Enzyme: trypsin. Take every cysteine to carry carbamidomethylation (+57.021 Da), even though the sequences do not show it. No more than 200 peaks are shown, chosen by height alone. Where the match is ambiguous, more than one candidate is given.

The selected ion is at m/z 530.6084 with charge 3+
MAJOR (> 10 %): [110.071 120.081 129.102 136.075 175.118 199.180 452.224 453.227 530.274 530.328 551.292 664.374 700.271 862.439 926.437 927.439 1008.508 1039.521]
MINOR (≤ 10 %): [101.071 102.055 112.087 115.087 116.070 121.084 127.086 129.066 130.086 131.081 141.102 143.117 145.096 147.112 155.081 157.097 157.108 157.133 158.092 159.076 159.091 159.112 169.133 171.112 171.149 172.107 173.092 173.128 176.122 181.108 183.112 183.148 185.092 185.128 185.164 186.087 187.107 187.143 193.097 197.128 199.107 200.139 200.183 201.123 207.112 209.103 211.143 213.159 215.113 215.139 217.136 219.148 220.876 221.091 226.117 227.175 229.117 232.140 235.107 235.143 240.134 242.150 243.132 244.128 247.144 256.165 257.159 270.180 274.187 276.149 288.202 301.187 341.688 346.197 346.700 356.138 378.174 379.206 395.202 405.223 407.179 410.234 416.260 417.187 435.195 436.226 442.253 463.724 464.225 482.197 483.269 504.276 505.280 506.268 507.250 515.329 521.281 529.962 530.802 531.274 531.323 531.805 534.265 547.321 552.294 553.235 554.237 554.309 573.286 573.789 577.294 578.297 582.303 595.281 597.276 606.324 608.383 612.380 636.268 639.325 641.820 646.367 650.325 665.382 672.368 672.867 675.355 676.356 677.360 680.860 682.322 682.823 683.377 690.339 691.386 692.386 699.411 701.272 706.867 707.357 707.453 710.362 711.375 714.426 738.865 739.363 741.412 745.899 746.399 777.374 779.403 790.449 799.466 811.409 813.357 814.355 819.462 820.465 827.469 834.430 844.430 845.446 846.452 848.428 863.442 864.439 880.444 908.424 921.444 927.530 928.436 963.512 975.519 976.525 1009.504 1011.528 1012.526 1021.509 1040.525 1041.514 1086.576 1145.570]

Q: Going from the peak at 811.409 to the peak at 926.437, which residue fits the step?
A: Peak-to-peak difference 115.028; matches aspartate (D), residue mass 115.027.

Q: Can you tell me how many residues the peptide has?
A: The peptide has 15 residues.

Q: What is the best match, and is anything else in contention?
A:
1. LLM[+15.9949]AHGATDIVGYGR, probability 0.99

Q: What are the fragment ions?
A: 175.118 [y1 +R] | 232.140 [y2 +G] | 395.202 [y3 +Y] | 452.224 [y4 +G] | 551.292 [y5 +V] | 276.149 [y5++] | 664.374 [y6 +I] | 779.403 [y7 +D] | 880.444 [y8 +T] | 1008.508 [y10 +GA] | 1145.570 [y11 +H] | 573.286 [y11++] | 682.322 [y13++ +M[+15.9949]A] | 738.865 [y14++ +L] | 227.175 [b2 +LL] | 582.303 [b5 +M[+15.9949]AH] | 639.325 [b6 +G] | 710.362 [b7 +A] | 811.409 [b8 +T] | 926.437 [b9 +D] | 463.724 [b9++] | 1039.521 [b10 +I] | 157.108 [y1-H2O] | 158.092 [y1-NH3] | 215.113 [y2-NH3] | 378.174 [y3-NH3] | 435.195 [y4-NH3] | 534.265 [y5-NH3] | 862.439 [y8-H2O] | 650.325 [y13-CH4SO++] | 706.867 [y14-CH4SO++] | 646.367 [b7-CH4SO] | 908.424 [b9-H2O] | 975.519 [b10-CH4SO] | 1021.509 [b10-H2O] | 199.180 [a2] | 554.309 [a5] | 1011.528 [a10] | 101.071 [int. GA-CO] | 129.066 [int. GA] | 129.102 [int. VG-CO] | 145.096 [int. AT-CO] | 155.081 [int. AT-H2O] | 157.097 [int. VG] | 173.092 [int. AT] | 181.108 [int. AH-CO] | 185.164 [int. IV-CO] | 193.097 [int. GY-CO] | 201.123 [int. DI-CO] | 209.103 [int. AH] | 213.159 [int. IV] | 221.091 [int. GY] | 229.117 [int. DI] | 270.180 [int. IVG] | 356.138 [int. M[+15.9949]AH] | 110.071 [Imm-H] | 112.087 [Imm-R-NH3] | 136.075 [Imm-Y] | 176.122 [y1 M+1] | 200.183 [a2 M+1] | 453.227 [y4 M+1] | 464.225 [b9++ M+1] | 552.294 [y5 M+1] | 573.789 [y11++ M+1] | 665.382 [y6 M+1] | 682.823 [y13++ M+1] | 739.363 [y14++ M+1] | 863.442 [y8-H2O M+1] | 864.439 [y8-H2O M+2] | 927.439 [b9 M+1] | 928.436 [b9 M+2] | 976.525 [b10-CH4SO M+1] | 1009.504 [y10 M+1] | 1012.526 [a10 M+1] | 1040.525 [b10 M+1]

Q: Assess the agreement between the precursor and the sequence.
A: Using the theoretical m/z of 530.6083, one obtains an error of +0.1 ppm.